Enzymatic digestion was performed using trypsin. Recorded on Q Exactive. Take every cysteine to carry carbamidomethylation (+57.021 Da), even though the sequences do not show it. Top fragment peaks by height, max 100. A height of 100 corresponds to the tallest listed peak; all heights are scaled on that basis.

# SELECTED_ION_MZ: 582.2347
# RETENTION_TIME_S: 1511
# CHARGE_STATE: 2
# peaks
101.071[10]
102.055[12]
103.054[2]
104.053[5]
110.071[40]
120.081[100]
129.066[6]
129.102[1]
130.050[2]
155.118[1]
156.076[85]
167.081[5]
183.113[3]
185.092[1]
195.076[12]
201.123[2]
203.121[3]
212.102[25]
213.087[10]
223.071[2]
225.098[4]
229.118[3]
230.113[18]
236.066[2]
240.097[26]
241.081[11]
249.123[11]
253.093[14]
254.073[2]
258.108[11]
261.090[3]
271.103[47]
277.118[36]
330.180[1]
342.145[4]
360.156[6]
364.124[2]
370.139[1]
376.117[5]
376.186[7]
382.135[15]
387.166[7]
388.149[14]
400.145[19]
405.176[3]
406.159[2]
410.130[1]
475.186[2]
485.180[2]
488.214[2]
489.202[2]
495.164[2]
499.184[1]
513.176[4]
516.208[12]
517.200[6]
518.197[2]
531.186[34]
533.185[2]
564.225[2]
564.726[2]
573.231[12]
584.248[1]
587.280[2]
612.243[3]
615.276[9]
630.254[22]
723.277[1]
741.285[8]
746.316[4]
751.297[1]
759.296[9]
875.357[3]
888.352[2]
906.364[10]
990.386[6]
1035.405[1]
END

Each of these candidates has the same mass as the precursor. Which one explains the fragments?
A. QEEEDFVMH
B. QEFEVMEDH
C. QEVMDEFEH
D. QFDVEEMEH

Option: B; peptide: QEFEVMEDH. Ion matches (b and y): 4 for A, 10 for B, 5 for C and 4 for D.

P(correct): 99%
Matched peaks: 101.071 (a1); 102.055 (E immonium); 104.053 (M immonium); 110.071 (H immonium); 120.081 (F immonium); 156.076 (y1); 201.123 (internal EV-CO); 229.118 (internal EV); 230.113 (a2); 240.097 (b2-H2O); 241.081 (b2-NH3); 249.123 (internal EF-CO); 253.093 (y2-H2O); 258.108 (b2); 261.090 (internal ME); 271.103 (y2); 277.118 (internal EF); 342.145 (internal EVM-H2O); 360.156 (internal EVM); 376.117 (internal MED); 376.186 (internal FEV); 382.135 (y3-H2O); 387.166 (b3-H2O); 388.149 (b3-NH3); 400.145 (y3); 405.176 (b3); 406.159 (internal EFE); 475.186 (internal VMED); 489.202 (internal EVME); 513.176 (y4-H2O); 516.208 (b4-H2O); 531.186 (y4); 573.231 (precursor-H2O^2+); 612.243 (y5-H2O); 615.276 (b5-H2O); 630.254 (y5); 741.285 (y6-H2O); 746.316 (b6-H2O); 759.296 (y6); 875.357 (b7-H2O); 888.352 (y7-H2O); 906.364 (y7); 990.386 (b8-H2O); 1035.405 (y8)